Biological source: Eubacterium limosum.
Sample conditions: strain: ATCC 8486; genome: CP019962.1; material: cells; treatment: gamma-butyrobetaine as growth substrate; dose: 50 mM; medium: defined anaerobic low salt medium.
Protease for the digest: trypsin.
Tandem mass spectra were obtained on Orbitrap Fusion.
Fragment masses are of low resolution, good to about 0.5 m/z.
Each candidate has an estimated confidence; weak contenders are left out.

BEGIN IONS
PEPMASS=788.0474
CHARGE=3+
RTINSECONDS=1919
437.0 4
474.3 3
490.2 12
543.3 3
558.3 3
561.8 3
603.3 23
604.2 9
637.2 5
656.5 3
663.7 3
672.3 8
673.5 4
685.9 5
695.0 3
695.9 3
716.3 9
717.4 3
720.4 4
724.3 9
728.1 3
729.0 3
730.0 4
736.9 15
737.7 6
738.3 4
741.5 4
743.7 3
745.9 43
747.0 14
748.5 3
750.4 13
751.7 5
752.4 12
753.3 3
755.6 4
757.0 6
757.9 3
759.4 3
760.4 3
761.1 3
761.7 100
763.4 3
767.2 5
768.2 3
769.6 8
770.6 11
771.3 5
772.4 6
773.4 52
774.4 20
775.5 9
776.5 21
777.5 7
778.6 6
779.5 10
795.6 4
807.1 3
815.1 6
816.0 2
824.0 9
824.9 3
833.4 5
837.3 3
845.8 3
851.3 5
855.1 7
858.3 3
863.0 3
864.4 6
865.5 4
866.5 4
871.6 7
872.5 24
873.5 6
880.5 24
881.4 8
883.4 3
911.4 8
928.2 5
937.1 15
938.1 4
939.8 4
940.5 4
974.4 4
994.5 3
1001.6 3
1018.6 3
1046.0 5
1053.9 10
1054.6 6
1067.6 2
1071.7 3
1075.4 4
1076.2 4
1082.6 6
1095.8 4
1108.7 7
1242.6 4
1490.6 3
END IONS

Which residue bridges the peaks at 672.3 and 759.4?
Peak-to-peak difference 87.1; matches serine (S), residue mass 87.0.

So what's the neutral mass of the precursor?
2361.120 Da, obtained as 3 × (m/z − 1.00728).

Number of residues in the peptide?
Peptide length = 22 residues.

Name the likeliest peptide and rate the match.
1. VLTDENSTNTGDNEVGIIDDLK (confidence 99%)

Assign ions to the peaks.
y4 at 490.2 | y5 at 603.3 | y6 at 716.3 | y7 at 773.4 | y8 at 872.5 | y9 at 1001.6 | b6 at 672.3 | b7 at 759.4 | b9 at 974.4 | b14 at 1490.6 | b14^2 at 745.9 | b16^2 at 824.0 | b17^2 at 880.5 | b18^2 at 937.1 | b14-H2O^2 at 736.9 | y5 isotope at 604.2 | y6 isotope at 717.4 | y7 isotope at 774.4 | y8 isotope at 873.5

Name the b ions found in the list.
b6, b7, b9, b14, b16, b17 and b18.

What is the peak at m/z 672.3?
mz=672.3; ion=b6; description=the first 6 residues (VLTDEN), charge 1+

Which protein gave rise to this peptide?
Colicin import membrane protein (B2M23_06215, A0AAC9W2M7), residues 28 to 49 (not unique: other genes encoding it, 2).